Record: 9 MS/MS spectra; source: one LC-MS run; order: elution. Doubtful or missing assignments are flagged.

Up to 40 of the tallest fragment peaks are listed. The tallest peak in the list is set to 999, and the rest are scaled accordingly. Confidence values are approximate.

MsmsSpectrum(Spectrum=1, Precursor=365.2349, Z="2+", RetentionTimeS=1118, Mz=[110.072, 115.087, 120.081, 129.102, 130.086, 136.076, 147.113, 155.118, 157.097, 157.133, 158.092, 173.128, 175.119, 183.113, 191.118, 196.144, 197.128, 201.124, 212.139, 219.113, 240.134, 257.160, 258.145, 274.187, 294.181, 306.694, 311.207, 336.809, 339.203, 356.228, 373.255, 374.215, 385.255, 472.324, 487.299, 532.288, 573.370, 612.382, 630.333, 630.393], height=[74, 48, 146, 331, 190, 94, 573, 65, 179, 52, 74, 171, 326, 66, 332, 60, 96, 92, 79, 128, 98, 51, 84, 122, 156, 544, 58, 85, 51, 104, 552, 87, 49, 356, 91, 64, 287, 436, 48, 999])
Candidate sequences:
#1 VGTVVVR (confident)
Source protein: Siderophore exporter MmpL4 (mmpL4, P9WJV3)
Protein positions: 377-383
Species: Mycobacterium tuberculosis
Order not fixed by the main ion series: none
Fragment ions:
129.102 a2
157.097 b2
158.092 y1-NH3
173.128 TV-CO internal
175.119 y1
183.113 TV-H2O internal
201.124 TV internal
240.134 b3-H2O
257.160 y2-NH3
258.145 b3
274.187 y2
306.694 y6-H2O++
339.203 b4-H2O
356.228 precursor-H2O++
373.255 y3
472.324 y4
573.370 y5
612.382 y6-H2O
630.393 y6

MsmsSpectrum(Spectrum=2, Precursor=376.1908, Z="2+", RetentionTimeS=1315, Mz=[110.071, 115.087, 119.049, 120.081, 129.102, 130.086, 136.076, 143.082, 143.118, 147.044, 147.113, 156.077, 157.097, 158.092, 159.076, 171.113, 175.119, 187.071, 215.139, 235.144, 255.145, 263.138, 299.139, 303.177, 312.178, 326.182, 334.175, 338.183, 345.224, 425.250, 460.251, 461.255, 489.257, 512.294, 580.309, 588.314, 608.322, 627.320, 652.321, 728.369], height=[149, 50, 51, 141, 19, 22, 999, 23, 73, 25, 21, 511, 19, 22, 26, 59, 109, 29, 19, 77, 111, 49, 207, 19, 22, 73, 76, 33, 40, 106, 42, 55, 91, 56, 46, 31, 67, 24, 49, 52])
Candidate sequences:
#1 YVGEGAR (doubtful)
Fragment ions:
136.076 imm Y
158.092 y1-NH3
175.119 y1
235.144 a2
263.138 b2
303.177 y3
588.314 y6

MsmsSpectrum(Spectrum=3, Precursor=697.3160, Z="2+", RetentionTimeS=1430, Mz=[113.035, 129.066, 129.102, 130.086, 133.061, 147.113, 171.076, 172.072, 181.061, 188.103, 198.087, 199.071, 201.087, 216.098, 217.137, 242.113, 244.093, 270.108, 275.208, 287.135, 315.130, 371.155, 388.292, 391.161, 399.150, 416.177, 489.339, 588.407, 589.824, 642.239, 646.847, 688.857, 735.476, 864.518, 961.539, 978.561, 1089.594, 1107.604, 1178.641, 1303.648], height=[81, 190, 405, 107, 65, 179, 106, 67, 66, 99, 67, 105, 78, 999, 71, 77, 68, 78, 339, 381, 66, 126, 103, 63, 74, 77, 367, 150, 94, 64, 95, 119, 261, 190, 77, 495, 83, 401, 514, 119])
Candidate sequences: no peptide assigned
Some peaks fit a peptide that may have been co-isolated: TNAENEFVTIKK [z=2] - y1 147.113, b2 216.098, y2 275.208, b3 287.135, y3 388.292, b4 416.177, y4 489.339, y5 588.407, y6 735.476, y7 864.518, y8 978.561, y9 1107.604, y10 1178.641

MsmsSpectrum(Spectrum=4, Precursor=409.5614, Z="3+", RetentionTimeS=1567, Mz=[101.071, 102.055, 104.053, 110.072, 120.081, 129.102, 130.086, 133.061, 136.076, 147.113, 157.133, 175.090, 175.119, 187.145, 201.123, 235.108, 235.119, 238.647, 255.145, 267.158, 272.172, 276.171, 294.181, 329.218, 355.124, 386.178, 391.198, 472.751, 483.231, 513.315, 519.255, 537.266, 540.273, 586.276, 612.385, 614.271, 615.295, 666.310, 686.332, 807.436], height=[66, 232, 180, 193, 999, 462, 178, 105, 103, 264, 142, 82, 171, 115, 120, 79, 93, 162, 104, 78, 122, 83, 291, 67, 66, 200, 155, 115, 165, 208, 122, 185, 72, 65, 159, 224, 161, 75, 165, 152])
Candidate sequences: no peptide assigned
Some peaks fit a peptide that may have been co-isolated: RNDPMVQIPR [z=3] - y1 175.119, y2 272.172, b3 386.178, b4 483.231, y4 513.315, y5 612.385, b5 614.271

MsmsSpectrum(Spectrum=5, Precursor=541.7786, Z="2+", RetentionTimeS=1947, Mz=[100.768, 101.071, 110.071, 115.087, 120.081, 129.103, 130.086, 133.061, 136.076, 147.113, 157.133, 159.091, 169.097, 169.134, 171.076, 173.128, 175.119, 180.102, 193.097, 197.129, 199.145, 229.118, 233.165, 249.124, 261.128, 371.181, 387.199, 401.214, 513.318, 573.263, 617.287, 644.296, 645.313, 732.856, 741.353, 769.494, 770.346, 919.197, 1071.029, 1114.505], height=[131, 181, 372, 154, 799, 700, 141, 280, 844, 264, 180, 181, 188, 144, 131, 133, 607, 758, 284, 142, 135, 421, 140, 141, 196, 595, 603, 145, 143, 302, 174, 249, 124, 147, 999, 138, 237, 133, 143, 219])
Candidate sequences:
#1 IDLPAADPDR (fairly confident)
Source protein: Elongation factor 4 (lepA, P9WK97)
Protein positions: 180-189
Species: Mycobacterium tuberculosis
Order not fixed by the main ion series: I1-D2, A6-D7, P8-D9
Fragment ions:
175.119 y1
229.118 b2
371.181 y7++
387.199 y3
573.263 y5
644.296 y6
741.353 y7

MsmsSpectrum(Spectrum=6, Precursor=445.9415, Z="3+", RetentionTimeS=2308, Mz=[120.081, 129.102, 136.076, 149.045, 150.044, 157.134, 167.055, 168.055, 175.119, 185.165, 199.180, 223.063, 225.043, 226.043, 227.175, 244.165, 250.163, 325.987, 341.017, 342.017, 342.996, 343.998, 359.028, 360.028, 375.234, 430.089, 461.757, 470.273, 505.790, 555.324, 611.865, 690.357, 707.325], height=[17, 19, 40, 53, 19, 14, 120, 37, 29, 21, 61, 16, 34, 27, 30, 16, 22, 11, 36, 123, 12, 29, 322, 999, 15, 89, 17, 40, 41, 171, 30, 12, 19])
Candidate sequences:
#1 LLVAPVRPDSLR (fairly confident)
Source protein: Uncharacterized protein (Rv0349, O06300)
Protein positions: 60-71
Species: Mycobacterium tuberculosis
Order not fixed by the main ion series: P5-D9, S10-L11
Fragment ions:
175.119 y1
199.180 a2
227.175 b2
375.234 y3
461.757 y8-NH3++
470.273 y8++
505.790 y9++
555.324 y10++
611.865 y11++

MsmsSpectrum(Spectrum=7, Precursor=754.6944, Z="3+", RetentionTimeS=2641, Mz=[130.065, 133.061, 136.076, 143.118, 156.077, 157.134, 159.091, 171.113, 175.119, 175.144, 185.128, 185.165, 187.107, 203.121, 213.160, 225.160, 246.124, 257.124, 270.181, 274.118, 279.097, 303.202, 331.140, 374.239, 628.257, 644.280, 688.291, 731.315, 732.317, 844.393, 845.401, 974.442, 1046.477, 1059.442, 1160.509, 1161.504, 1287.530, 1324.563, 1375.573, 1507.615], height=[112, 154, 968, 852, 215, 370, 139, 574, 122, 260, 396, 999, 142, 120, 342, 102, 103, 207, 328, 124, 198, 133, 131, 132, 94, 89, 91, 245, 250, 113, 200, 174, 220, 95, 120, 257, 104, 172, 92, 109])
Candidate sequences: unknown

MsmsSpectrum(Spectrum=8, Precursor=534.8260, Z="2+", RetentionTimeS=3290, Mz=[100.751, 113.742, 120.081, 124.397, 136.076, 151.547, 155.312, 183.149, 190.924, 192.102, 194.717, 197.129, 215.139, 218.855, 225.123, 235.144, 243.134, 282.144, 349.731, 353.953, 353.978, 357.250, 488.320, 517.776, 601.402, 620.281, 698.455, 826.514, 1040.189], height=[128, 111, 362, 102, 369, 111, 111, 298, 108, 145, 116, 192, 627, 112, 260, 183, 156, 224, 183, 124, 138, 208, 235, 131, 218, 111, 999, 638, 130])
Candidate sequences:
#1 EIGAPLLSLR (fairly confident)
Source protein: Uncharacterized protein (Rv2016, O53462)
Protein positions: 134-143
Species: Mycobacterium tuberculosis
Order not fixed by the main ion series: E1-I2, G3-A4, L7-R10
Fragment ions:
215.139 a2
225.123 b2-H2O
243.134 b2
282.144 b3-H2O
349.731 y6++
488.320 y4
601.402 y5
698.455 y6
826.514 y8

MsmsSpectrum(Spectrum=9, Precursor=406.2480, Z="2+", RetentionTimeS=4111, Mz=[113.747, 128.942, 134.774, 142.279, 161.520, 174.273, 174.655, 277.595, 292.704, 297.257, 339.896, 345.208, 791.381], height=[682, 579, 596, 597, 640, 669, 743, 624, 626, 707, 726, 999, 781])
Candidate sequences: unidentified

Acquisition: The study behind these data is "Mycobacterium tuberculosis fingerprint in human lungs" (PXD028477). Species in the dataset: Homo sapiens and Mycobacterium tuberculosis H37Rv. Experimental condition: material: exhaled breath condensate; extract: total protein, trypsin digest. Digestion was done with trypsin. Instrument: Q Exactive HF-X.